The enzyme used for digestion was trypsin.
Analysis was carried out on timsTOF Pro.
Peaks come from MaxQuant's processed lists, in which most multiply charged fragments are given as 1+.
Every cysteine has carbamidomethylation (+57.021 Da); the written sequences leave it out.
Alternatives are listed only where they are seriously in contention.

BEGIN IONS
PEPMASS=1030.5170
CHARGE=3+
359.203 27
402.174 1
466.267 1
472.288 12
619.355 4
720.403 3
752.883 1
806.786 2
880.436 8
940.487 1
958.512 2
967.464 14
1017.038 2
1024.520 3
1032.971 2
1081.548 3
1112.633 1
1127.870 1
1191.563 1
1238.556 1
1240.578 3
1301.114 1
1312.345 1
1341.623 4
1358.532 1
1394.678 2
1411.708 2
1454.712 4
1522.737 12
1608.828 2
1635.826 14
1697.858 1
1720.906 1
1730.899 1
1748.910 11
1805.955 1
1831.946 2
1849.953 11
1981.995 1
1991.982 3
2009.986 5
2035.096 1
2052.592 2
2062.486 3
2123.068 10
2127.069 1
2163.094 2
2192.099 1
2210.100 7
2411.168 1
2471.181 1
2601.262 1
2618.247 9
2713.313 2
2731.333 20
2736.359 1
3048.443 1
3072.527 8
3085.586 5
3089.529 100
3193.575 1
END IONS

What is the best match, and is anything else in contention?
VPHPGSVGNLYSWQILTCLSCTFLPSR - 99%

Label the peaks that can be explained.
m/z 359.203: y3
m/z 472.288: y4
m/z 619.355: y5
m/z 720.403: y6
m/z 880.436: y7
m/z 967.464: y8
m/z 1240.578: y10
m/z 1341.623: y11
m/z 1454.712: y12
m/z 958.512: b10
m/z 1394.678: b13
m/z 1522.737: b14
m/z 1635.826: b15
m/z 1748.910: b16
m/z 1849.953: b17
m/z 2009.986: b18
m/z 2123.068: b19
m/z 2210.100: b20
m/z 2471.181: b22
m/z 2618.247: b23
m/z 2731.333: b24
m/z 1730.899: b16-H2O
m/z 1831.946: b17-H2O
m/z 1991.982: b18-H2O
m/z 2192.099: b20-H2O
m/z 1301.114: b23-NH3++
m/z 2713.313: b24-H2O
m/z 1720.906: a16
m/z 1981.995: a18
m/z 1024.520: p-H2O+++
m/z 3089.529: p
m/z 402.174: int. SWQ

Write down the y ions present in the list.
y3, y4, y5, y6, y7, y8, y10, y11 and y12.